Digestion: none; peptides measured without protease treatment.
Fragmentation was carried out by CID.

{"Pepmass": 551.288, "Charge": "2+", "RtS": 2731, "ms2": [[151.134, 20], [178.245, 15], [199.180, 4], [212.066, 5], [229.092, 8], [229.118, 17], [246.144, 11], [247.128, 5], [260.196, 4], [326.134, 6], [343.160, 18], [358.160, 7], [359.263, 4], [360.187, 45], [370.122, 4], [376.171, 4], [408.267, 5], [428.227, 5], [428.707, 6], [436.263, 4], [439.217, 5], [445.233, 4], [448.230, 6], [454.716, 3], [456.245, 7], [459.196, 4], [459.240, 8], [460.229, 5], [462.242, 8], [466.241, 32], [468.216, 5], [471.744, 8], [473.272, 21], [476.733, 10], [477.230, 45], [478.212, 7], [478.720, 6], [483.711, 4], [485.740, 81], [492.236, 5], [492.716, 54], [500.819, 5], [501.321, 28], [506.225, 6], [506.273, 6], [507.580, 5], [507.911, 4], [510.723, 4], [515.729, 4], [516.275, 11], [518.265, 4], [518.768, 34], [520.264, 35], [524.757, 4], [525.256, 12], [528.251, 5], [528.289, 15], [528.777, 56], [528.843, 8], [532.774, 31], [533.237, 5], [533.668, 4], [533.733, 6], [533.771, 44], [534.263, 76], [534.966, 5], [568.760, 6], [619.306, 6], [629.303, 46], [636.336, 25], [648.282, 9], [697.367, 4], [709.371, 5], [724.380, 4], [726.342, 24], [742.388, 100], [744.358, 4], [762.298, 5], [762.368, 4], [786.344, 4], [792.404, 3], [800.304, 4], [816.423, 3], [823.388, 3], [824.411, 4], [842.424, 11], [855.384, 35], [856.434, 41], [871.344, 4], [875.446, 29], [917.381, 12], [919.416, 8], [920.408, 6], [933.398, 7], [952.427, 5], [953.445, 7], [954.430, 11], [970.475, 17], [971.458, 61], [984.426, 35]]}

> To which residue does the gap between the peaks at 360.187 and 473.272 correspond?
Gap 113.085: leucine or isoleucine (L/I), residue mass 113.084.

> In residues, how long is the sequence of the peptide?
Peptide length = 9 residues.

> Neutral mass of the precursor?
Using (m/z − 1.00728) × 2, the mass is 1100.561 Da.

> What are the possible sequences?
NHTIYINNL (prob. 99%)

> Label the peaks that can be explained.
mz,ion
742.388,b6
485.740,b8(2+)
629.303,b5
477.230,b8-17(2+)
360.187,y3
856.434,b7
466.241,b4
636.336,y5
473.272,y4
343.160,y3-17
229.118,y2-17
970.475,b8
246.144,y2
476.733,b8-18(2+)
953.445,b8-17
456.245,y4-17
448.230,b4-18
619.306,y5-17
724.380,b6-18